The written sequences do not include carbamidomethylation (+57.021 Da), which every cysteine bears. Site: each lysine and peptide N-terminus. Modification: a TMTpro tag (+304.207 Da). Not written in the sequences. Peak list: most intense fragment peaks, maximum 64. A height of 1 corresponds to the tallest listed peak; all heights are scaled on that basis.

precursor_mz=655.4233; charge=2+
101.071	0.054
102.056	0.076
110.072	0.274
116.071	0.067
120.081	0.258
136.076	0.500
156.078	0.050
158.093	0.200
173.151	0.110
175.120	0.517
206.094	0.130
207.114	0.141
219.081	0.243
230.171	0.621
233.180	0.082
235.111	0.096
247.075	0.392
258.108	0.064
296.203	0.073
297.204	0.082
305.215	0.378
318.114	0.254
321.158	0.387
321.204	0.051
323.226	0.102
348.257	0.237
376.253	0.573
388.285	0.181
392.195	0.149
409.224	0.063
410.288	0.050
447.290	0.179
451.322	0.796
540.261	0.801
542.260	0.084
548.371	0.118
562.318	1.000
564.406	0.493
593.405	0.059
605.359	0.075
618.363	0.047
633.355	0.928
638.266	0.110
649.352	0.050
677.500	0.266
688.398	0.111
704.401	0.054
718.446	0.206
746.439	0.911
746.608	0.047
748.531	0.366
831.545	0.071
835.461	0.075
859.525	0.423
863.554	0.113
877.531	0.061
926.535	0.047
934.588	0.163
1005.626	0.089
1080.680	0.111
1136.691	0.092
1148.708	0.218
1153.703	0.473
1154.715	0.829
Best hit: AADALLK (0.99)
PTMs: only the fixed ones
Precursor error: +4.4 ppm
Share of listed intensity explained: 43%
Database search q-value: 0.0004
Order not shown by the fragments: none
Explained peaks: 258.108 -> internal ADA | 305.215 -> intact tag | 348.257 -> a1 | 376.253 -> b1 | 447.290 -> b2 | 451.322 -> y1 | 562.318 -> b3 | 564.406 -> y2 | 605.359 -> a4 | 633.355 -> b4 | 718.446 -> a5 | 746.439 -> b5 | 748.531 -> y4 | 859.525 -> b6 | 863.554 -> y5 | 934.588 -> y6

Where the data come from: Sampled organism(s): Mus musculus. Sample conditions: material: medial prefrontal cortex. The protease used was trypsin. Instrument | Orbitrap Fusion Lumos.